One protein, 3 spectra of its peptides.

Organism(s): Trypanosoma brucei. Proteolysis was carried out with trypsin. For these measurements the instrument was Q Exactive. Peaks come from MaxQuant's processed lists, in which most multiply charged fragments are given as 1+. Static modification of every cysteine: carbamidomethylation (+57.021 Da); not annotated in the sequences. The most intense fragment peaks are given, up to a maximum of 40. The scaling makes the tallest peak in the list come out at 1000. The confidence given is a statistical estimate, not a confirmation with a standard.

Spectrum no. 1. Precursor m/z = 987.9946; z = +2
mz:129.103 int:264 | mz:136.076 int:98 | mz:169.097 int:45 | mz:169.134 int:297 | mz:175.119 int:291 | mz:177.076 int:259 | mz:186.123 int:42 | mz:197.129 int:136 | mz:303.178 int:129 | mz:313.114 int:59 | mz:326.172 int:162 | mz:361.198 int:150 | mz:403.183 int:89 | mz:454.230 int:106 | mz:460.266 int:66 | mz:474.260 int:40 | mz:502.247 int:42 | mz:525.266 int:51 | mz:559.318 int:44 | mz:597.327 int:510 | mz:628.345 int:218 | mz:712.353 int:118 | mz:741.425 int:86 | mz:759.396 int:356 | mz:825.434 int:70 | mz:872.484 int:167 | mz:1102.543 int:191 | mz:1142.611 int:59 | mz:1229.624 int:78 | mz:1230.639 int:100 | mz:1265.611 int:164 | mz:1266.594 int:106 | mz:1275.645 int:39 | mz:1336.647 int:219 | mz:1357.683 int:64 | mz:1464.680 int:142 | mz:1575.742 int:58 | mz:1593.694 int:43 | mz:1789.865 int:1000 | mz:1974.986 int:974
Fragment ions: 175.12 (y1), 361.20 (y2), 460.27 (y3), 597.33 (y4), 712.35 (y5), 825.43 (y6), 1102.54 (y8), 1265.61 (y9), 1336.65 (y10), 1789.87 (y14), 186.12 (b2), 1575.74 (y12-H2O), 169.10 (b2-NH3), 1974.99 (precursor), 169.13 (internal PV-CO), 197.13 (internal PV), 326.17 (internal PVE), 454.23 (internal PVEQ), 525.27 (internal PVEQA), 136.08 (Imm-Y)
Interpretation: GKPVEQAYNYIDHVWR [99%]

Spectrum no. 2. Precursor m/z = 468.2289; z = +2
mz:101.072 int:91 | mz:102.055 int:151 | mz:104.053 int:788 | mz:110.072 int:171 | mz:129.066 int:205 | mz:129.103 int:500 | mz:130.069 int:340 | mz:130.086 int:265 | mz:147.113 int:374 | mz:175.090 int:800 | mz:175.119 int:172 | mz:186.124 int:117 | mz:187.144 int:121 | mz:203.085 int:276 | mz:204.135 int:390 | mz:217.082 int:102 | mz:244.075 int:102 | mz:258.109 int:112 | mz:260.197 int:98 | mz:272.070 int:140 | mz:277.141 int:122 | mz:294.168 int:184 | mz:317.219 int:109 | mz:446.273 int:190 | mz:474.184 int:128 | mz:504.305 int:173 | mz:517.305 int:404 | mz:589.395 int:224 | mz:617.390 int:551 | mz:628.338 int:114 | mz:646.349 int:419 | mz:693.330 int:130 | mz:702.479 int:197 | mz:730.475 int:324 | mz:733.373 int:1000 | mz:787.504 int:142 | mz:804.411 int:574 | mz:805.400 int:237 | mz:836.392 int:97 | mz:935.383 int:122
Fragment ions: 147.11 (y1), 260.20 (y2), 733.37 (y6), 804.41 (y7), 203.09 (b2), 129.10 (y1-H2O), 130.09 (y1-NH3), 175.09 (a2), 217.08 (internal SE), 258.11 (internal EQ), 474.18 (internal SEEQ), 101.07 (Imm-Q), 102.06 (Imm-E), 104.05 (Imm-M)
Interpretation: MASEEQLK [99%]

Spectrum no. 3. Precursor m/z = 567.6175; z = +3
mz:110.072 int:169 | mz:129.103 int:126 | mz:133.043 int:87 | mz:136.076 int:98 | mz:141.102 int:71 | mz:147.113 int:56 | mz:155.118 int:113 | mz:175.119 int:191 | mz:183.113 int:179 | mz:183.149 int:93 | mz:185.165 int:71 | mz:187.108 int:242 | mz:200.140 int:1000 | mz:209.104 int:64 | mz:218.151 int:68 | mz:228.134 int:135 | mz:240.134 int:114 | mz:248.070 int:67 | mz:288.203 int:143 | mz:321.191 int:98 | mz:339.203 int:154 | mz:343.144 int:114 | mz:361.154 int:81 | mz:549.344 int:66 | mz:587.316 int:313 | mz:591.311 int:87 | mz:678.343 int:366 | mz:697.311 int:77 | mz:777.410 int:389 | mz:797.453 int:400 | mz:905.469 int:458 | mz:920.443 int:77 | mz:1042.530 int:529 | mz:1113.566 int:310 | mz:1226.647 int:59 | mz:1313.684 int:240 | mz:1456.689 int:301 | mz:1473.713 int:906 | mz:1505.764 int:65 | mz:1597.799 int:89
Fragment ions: 175.12 (y1), 591.31 (y5), 678.34 (y6), 777.41 (y7), 905.47 (y8), 1042.53 (y9), 1113.57 (y10), 1226.65 (y11), 1313.68 (y12), 1473.71 (y13), 228.13 (b2), 1456.69 (y13-NH3), 200.14 (a2), 187.11 (internal VS), 209.10 (internal AH), 248.07 (internal CS), 343.14 (internal ICS-H2O), 361.15 (internal ICS), 110.07 (Imm-H), 133.04 (Imm-C(cam))
Interpretation: NICSIAHQVSSTVER [99%]

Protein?
GRAM domain-containing protein (Tb09.160.5200, Q38EN1).

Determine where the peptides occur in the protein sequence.
MASEEQLK (41-48), NICSIAHQVSSTVER (85-99), GKPVEQAYNYIDHVWR (266-281).

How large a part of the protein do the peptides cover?
39 of 295 residues; coverage 13%.